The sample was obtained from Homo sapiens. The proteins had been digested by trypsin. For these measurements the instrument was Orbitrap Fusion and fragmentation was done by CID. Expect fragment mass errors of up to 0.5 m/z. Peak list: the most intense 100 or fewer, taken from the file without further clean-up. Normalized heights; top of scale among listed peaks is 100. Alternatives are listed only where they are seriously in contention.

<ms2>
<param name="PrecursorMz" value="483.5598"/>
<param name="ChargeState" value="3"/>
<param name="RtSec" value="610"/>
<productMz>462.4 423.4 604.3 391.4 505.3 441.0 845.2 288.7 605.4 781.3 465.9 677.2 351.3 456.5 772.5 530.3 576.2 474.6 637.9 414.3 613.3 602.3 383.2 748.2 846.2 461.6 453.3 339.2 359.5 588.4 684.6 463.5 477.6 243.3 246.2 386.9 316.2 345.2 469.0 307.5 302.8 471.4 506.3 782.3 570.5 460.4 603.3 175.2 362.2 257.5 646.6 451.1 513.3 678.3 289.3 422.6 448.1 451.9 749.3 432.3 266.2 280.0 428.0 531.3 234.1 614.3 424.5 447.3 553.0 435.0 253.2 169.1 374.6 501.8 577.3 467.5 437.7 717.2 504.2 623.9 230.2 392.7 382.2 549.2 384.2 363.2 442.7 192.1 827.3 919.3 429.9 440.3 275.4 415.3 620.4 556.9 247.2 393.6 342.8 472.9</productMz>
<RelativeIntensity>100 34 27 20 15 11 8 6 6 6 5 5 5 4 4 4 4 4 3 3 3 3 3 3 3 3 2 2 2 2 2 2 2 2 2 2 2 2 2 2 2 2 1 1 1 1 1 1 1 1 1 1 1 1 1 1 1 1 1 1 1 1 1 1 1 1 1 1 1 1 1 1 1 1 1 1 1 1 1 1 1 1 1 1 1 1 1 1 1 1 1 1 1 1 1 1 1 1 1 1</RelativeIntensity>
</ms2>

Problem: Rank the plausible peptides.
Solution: [TMT6plex]-DC[Carbamidomethyl]VPAM[Oxidation]M[Oxidation]HAR (confidence 0.99)

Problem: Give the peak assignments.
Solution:
339.2 → y5^2
383.2 → y3
384.2 → y3+i
423.4 → y7^2
505.3 → b2
506.3 → b2+i
530.3 → y4
531.3 → y4+i
576.2 → a3
602.3 → b8^2
604.3 → b3
605.4 → b3+i
637.9 → b9^2
677.2 → y5
678.3 → y5+i
748.2 → y6
749.3 → y6+i
772.5 → b5
845.2 → y7
846.2 → y7+i

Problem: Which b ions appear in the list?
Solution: b2, b3, b5, b8 and b9.

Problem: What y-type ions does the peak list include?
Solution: y3, y4, y5, y6 and y7.

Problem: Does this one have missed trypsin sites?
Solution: No site was missed.